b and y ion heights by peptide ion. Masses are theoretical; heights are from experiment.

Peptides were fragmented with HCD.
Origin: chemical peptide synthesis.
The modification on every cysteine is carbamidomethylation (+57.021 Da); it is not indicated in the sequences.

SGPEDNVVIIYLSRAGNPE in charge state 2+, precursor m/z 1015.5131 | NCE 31
(242.114) 5 [b3]
(245.113) 86 [y2]
(359.156) 7 [y3]
(371.156) 14 [b4]
(486.183) 11 [b5]
(487.215) 4 [y5]
(600.226) 14 [b6]
(643.316) 16 [y6]
(699.294) 38 [b7]
(730.348) 38 [y7]
(798.363) 22 [b8]
(843.432) 42 [y8]
(893.460) 7 [b17 2+]
(911.447) 16 [b9]
(1006.495) 100 [y9]
(1024.531) 9 [b10]
(1119.579) 91 [y10]
(1232.663) 93 [y11]
(1331.732) 92 [y12]
(1430.800) 16 [y13]
(1544.843) 11 [y14]
(1659.870) 5 [y15]
(1785.913) 5 [b17]

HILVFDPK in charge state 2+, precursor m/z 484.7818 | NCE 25
(147.113) 29 [y1]
(244.166) 100 [y2]
(251.150) 24 [b2]
(305.689) 6 [b5 2+]
(364.234) 5 [b3]
(463.303) 5 [b4]
(718.413) 7 [y6]
(725.398) 25 [b6]
(831.497) 2 [y7]

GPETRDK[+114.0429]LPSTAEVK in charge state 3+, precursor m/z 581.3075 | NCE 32
(147.113) 9 [y1]
(155.081) 14 [b2]
(246.181) 17 [y2]
(271.140) 2 [b5 2+]
(284.124) 6 [b3]
(366.200) 33 [y7 2+]
(375.224) 1 [y3]
(385.172) 1 [b4]
(446.261) 4 [y4]
(449.723) 13 [b7 2+]
(506.265) 18 [b8 2+]
(541.273) 5 [b5]
(547.309) 11 [y5]
(554.791) 2 [b9 2+]
(598.307) 3 [b10 2+]
(634.341) 18 [y6]
(656.300) 9 [b6]
(679.375) 3 [y11 2+]
(729.899) 20 [y12 2+]
(731.393) 100 [y7]
(748.871) 3 [b13 2+]
(794.420) 26 [y13 2+]
(844.477) 5 [y8]
(898.438) 15 [b7]
(1011.522) 19 [b8]

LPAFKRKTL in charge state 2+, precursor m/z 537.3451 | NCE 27
(211.144) 5 [b2]
(233.150) 2 [y2]
(282.181) 2 [b3]
(421.274) 4 [b7 2+]
(429.250) 1 [b4]
(432.277) 7 [y7 2+]
(471.798) 8 [b8 2+]
(480.803) 100 [y8 2+]
(517.346) 3 [y4]
(645.441) 5 [y5]
(792.509) 8 [y6]
(863.546) 18 [y7]
(960.599) 6 [y8]

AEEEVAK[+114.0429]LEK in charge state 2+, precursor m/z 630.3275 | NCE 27
(147.113) 19 [y1]
(201.087) 97 [b2]
(276.155) 16 [y2]
(330.130) 29 [b3]
(389.239) 29 [y3]
(401.245) 4 [y6 2+]
(459.172) 39 [b4]
(465.766) 2 [y7 2+]
(530.288) 24 [y8 2+]
(558.241) 16 [b5]
(594.809) 11 [y9 2+]
(629.278) 8 [b6]
(631.377) 38 [y4]
(702.414) 100 [y5]
(801.483) 57 [y6]
(871.416) 6 [b7]
(930.525) 47 [y7]
(984.500) 5 [b8]
(1059.568) 64 [y8]
(1113.542) 6 [b9]
(1188.611) 1 [y9]

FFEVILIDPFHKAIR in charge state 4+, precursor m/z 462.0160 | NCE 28
(175.119) 4 [y1]
(290.177) 3 [y7 3+]
(295.144) 16 [b2]
(312.701) 11 [y5 2+]
(359.240) 6 [y3]
(386.235) 6 [y6 2+]
(424.187) 31 [b3]
(434.761) 100 [y7 2+]
(487.335) 10 [y4]
(492.275) 44 [y8 2+]
(523.255) 29 [b4]
(548.817) 45 [y9 2+]
(605.359) 31 [y10 2+]
(624.394) 13 [y5]
(636.339) 12 [b5]
(661.901) 3 [y11 2+]
(749.423) 3 [b6]
(771.462) 4 [y6]
(868.515) 11 [y7]
(983.542) 4 [y8]

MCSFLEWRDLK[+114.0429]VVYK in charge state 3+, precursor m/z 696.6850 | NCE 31
(147.113) 5 [y1]
(292.078) 14 [b2]
(310.176) 14 [y2]
(379.110) 4 [b3]
(409.245) 6 [y3]
(508.313) 2 [y4]
(567.835) 2 [y8 2+]
(660.875) 12 [y9 2+]
(725.396) 13 [y10 2+]
(781.938) 17 [y11 2+]
(855.472) 18 [y12 2+]
(863.535) 2 [y6]
(898.988) 100 [y13 2+]
(979.004) 51 [y14 2+]

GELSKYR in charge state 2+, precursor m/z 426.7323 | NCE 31
(175.119) 10 [y1]
(187.071) 29 [b2]
(333.700) 17 [y5 2+]
(338.182) 17 [y2]
(398.222) 5 [y6 2+]
(466.277) 21 [y3]
(553.309) 100 [y4]
(666.393) 46 [y5]

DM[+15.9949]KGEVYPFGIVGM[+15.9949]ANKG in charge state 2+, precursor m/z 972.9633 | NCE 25
(263.070) 14 [b2]
(577.229) 29 [b5]
(593.271) 29 [y6]
(676.297) 57 [b6]
(692.340) 29 [y7]
(839.360) 71 [b7]
(841.932) 43 [y16 2+]
(915.450) 86 [y17 2+]
(935.447) 43 [b17 2+]
(1106.566) 100 [y11]
(1269.630) 43 [y12]

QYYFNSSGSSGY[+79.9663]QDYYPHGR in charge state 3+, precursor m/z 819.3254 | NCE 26
(232.140) 11 [y2]
(233.630) 23 [y4 2+]
(292.129) 17 [b2]
(315.161) 9 [y5 2+]
(454.206) 5 [y7 2+]
(455.193) 10 [b3]
(466.252) 100 [y4]
(629.315) 30 [y5]
(711.777) 9 [y11 2+]
(755.293) 8 [y12 2+]
(783.804) 40 [y13 2+]
(792.379) 21 [y6]
(827.320) 37 [y14 2+]
(870.836) 56 [y15 2+]
(907.406) 8 [y7]
(927.858) 48 [y16 2+]
(1001.392) 48 [y17 2+]
(1035.464) 10 [y8]
(1082.923) 79 [y18 2+]
(1164.455) 8 [y19 2+]
(1335.515) 8 [y10]

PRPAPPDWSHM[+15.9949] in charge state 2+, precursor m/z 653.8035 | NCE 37
(166.053) 33 [y1]
(254.161) 4 [b2]
(303.112) 29 [y2]
(390.144) 8 [y3]
(422.251) 23 [b4]
(502.751) 2 [b9 2+]
(519.304) 3 [b5]
(571.281) 4 [b10 2+]
(576.224) 4 [y4]
(731.383) 100 [b7]
(885.356) 3 [y7]
(917.463) 18 [b8]
(1004.495) 48 [b9]
(1141.554) 3 [b10]

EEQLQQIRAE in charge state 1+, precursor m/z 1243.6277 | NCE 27
(387.151) 14 [b3]
(628.294) 24 [b5]
(744.400) 11 [y6]
(756.352) 30 [b6]
(869.436) 26 [b7]
(985.543) 90 [y8]
(1025.537) 47 [b8]
(1096.575) 57 [b9]
(1114.585) 100 [y9]

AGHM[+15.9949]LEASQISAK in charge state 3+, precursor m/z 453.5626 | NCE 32
(129.066) 10 [b2]
(147.113) 56 [y1]
(218.150) 31 [y2]
(263.626) 5 [b5 2+]
(266.125) 25 [b3]
(305.182) 100 [y3]
(317.182) 4 [y6 2+]
(328.147) 21 [b6 2+]
(363.666) 10 [b7 2+]
(407.182) 7 [b8 2+]
(413.160) 38 [b4]
(418.266) 87 [y4]
(526.244) 49 [b5]
(546.325) 31 [y5]
(633.357) 78 [y6]
(644.322) 6 [y12 2+]
(655.287) 42 [b6]
(704.394) 68 [y7]
(726.324) 20 [b7]
(813.356) 3 [b8]
(833.436) 8 [y8]
(941.415) 2 [b9]

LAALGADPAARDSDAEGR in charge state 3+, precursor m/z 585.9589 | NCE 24
(185.128) 18 [b2]
(232.140) 1 [y2]
(256.166) 21 [b3]
(369.250) 4 [b4]
(426.271) 1 [b5]
(432.220) 2 [y4]
(572.771) 24 [y11 2+]
(612.335) 1 [b7]
(630.284) 8 [y12 2+]
(665.803) 11 [y13 2+]
(694.313) 100 [y14 2+]
(750.856) 30 [y15 2+]
(786.374) 47 [y16 2+]
(821.893) 12 [y17 2+]